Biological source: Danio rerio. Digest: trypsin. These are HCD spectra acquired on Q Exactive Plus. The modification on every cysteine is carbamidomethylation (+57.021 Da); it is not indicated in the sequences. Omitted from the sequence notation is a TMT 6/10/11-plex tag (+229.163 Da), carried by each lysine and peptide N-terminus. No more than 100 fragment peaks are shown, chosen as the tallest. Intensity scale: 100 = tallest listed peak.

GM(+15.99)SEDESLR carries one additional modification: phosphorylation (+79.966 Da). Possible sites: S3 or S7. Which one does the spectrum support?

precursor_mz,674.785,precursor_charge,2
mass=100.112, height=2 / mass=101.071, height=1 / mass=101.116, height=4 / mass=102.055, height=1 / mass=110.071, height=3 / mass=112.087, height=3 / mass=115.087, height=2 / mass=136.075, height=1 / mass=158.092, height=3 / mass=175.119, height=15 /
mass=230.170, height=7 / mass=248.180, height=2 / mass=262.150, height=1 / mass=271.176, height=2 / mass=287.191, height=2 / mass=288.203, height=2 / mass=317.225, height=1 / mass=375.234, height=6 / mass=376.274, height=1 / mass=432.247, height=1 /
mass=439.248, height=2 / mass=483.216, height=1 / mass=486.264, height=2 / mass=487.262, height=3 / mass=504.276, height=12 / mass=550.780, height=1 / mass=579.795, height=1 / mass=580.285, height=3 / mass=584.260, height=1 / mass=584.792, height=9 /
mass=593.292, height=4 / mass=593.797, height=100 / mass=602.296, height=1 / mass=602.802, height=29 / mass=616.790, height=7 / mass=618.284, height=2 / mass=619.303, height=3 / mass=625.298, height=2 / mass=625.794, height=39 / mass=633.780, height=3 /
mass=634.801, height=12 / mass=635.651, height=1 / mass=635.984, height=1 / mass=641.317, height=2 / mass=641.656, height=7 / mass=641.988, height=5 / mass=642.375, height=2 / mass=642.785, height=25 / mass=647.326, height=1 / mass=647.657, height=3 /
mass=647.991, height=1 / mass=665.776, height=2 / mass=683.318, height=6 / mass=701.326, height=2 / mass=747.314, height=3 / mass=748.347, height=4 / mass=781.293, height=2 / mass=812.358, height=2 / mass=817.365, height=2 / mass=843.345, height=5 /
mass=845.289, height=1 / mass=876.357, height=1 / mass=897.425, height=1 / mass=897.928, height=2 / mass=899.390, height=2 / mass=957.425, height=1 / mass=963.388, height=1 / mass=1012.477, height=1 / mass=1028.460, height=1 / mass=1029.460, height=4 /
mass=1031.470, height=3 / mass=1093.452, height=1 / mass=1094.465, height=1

Take y3 at 375.234, y4 at 504.276 and y6 at 748.347: this evidence fits S3 and not S7. Answer: S3 (GM(+15.99)S(+79.97)EDESLR).

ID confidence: 0.99
Marked peaks: 175.119 [y1]; 288.203 [y2]; 375.234 [y3]; 504.276 [y4]; 619.303 [y5]; 748.347 [y6]; 287.191 [b1]; 845.289 [b5]; 158.092 [y1-NH3]; 271.176 [y2-NH3]; 486.264 [y4-H2O]; 817.365 [y7-H3PO4]; 747.314 [b5-H3PO4]; 781.293 [b5-CH4SO]; 876.357 [b6-H3PO4]; 963.388 [b7-H3PO4]; 625.794 [parent-H3PO4++]; 642.785 [parent-CH4SO++]; 665.776 [parent-H2O++]; 102.055 [imm. E]; 112.087 [imm. R-NH3]; 230.170 [tag ion]